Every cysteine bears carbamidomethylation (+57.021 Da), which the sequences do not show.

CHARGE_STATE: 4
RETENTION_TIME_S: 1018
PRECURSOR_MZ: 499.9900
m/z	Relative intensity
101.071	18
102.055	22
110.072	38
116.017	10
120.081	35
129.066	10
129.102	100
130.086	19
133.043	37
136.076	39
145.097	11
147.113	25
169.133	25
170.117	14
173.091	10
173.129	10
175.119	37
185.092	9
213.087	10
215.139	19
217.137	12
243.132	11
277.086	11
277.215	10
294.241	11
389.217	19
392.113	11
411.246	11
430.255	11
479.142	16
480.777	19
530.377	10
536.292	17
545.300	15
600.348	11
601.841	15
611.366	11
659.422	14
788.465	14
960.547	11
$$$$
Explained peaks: 102.06 (imm(E)), 129.10 (y1-H2O), 130.09 (y1-NH3), 133.04 (imm(C(cam))), 147.11 (y1), 213.09 (b2-CH4SO), 277.09 (b2), 392.11 (b3), 430.26 (y7++), 479.14 (b4), 480.78 (y8++), 530.38 (y4), 536.29 (y9-H2O++), 545.30 (y9++), 601.84 (y10++), 659.42 (y5), 788.47 (y6), 960.55 (y8)
Peptide call: M[Oxidation]EDSVGCLETAEEVKRK
Est. probability: 99%
Monoisotopic mass: 1995.9241 Da
Precursor mass error: +3.4 ppm
Protein's organism: Homo sapiens
Measured neutral mass: 1995.931 Da

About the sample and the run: Sample species: Homo sapiens. Experimental condition: material: peripheral blood mononuclear cells; treatment: inflammatory stimulation; extract: nuclear proteins; method: Q Exactive LC-MS/MS. Digest: trypsin. Note that fragmentation was by HCD.